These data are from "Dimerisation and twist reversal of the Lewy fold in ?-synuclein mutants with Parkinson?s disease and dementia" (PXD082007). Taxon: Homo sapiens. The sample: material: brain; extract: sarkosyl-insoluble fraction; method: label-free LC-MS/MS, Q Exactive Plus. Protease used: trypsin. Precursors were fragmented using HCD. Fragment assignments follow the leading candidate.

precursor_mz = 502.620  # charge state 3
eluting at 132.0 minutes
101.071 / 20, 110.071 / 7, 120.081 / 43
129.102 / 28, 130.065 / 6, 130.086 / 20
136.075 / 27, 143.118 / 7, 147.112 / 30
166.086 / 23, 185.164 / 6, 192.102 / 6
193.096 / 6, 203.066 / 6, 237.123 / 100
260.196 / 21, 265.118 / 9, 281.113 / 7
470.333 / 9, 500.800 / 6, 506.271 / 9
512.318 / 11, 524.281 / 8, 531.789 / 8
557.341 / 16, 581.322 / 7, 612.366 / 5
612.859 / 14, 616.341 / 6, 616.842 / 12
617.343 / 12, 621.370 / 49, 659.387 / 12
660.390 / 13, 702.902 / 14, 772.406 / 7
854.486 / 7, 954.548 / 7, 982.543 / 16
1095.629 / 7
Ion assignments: [(147.11, "y1 +K"), (260.20, "y2 +I"), (470.33, "y4 +PI"), (500.80, "y8(2+)"), (557.34, "y9(2+) +L"), (621.37, "y10(2+) +Q"), (702.90, "y11(2+) +Y"), (265.12, "b2 +TY"), (129.10, "y1-H2O"), (130.09, "y1-NH3"), (612.37, "y10-H2O(2+)"), (612.86, "y10-NH3(2+)"), (237.12, "a2"), (101.07, "imm(Q)"), (136.08, "imm(Y)")]
Possible peptides:
  TYQLSRWTPIIK (prob. 99%)
PTMs: none; Calculated mass: 1504.8402 Da; Bond coverage: 7 of 11; Protein's organism: Homo sapiens; Precursor neutral mass: 1504.838 Da; Termini: one end was not made by the enzyme